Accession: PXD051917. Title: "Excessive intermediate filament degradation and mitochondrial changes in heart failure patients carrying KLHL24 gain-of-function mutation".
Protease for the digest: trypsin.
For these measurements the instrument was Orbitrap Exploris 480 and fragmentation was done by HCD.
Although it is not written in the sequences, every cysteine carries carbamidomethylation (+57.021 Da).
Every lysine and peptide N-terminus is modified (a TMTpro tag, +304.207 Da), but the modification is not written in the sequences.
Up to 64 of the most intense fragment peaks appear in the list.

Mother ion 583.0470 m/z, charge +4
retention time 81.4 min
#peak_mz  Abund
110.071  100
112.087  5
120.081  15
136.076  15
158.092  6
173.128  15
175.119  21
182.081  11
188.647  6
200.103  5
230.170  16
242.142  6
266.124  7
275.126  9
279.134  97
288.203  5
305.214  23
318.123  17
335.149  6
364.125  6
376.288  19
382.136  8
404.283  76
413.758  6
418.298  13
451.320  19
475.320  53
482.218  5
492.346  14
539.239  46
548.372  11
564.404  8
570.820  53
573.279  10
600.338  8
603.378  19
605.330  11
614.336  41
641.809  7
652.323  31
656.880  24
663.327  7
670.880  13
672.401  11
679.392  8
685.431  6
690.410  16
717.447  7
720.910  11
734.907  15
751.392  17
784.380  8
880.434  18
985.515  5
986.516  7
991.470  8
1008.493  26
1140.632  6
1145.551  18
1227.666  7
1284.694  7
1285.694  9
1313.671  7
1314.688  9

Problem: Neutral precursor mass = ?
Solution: Applying (m/z − 1.00728) × 4 yields 2328.159 Da.

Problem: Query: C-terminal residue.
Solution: R, that is, arginine.

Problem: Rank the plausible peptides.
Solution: VAQSIEDHHQEVIGFCR (almost certain)

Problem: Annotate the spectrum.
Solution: 110.071 = Imm-H, 404.283 = b1+, 475.320 = b2+, 539.239 = y4+, 652.323 = y5+, 1008.493 = y8+, 305.214 = tag ion, 175.119 = y1+, 603.378 = b3+, 376.288 = a1+, 880.434 = y7+, 1145.551 = y9+, 751.392 = y6+, 318.123 = y2-NH3+, 690.410 = b4+, 120.081 = Imm-F, 672.401 = b4-H2O+, 573.279 = y9++, 275.126 = internal HH, 991.470 = y8-NH3+, 382.136 = internal EDH, 641.809 = y10++, 266.124 = internal HQ, 364.125 = internal EDH-H2O, 335.149 = y2+, 158.092 = y1-NH3+, 112.087 = Imm-R-NH3, 200.103 = internal AQ, 482.218 = y3+

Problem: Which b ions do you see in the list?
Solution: b1, b2, b3 and b4.

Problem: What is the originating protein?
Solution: Constitutive coactivator of PPAR-gamma-like protein 1 (FAM120A, Q9NZB2), residues 159 to 175.

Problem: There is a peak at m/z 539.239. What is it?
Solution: The signal at m/z 539.239 is annotated y4+: the last 4 residues (GFCR), charge 1+.

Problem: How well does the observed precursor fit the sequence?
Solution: Theoretical m/z 583.0474; mass error -0.7 ppm.